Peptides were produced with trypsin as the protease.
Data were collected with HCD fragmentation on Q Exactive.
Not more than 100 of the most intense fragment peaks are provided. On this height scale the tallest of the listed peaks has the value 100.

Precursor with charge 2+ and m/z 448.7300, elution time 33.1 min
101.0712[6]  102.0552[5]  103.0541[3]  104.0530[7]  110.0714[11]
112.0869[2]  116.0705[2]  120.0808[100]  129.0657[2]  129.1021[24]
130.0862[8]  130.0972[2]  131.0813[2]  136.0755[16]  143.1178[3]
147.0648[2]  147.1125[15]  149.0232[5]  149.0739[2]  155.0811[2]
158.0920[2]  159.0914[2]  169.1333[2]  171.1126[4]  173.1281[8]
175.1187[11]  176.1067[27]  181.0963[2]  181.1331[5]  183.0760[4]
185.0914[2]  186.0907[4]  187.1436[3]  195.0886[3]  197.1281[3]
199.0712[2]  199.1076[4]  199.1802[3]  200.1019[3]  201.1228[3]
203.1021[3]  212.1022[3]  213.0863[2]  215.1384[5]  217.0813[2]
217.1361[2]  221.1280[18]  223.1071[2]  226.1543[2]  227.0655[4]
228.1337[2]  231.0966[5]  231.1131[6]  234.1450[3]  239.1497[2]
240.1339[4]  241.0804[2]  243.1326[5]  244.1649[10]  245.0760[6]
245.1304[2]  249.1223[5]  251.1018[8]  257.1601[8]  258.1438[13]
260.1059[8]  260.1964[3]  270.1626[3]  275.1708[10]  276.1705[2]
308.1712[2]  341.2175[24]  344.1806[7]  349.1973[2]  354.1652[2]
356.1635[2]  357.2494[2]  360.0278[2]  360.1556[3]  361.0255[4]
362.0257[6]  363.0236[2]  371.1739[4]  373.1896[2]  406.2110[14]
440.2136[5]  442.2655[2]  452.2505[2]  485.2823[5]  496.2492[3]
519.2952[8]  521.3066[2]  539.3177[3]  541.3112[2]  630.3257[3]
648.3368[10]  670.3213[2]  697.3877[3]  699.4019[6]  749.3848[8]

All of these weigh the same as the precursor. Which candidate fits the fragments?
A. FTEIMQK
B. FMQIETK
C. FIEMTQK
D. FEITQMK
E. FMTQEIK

Option: A; peptide: FTEIMQK. The number of matched b and y ions is 7 for A, 2 for B, 3 for C, 3 for D and 3 for E.

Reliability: 0.99
Assignments:
y1 147.11
y2 275.17
y3 406.21
y4 519.30
y5 648.34
y6 749.38
b2 249.12
y1-H2O 129.10
y1-NH3 130.09
y2-H2O 257.16
y2-NH3 258.14
y5-H2O 630.33
b2-H2O 231.11
b3-H2O 360.16
a2 221.13
precursor-NH3²⁺ 440.21
int(TEI) 344.18
int(IMQ) 373.19
Q immonium 101.07
E immonium 102.06
M immonium 104.05
F immonium 120.08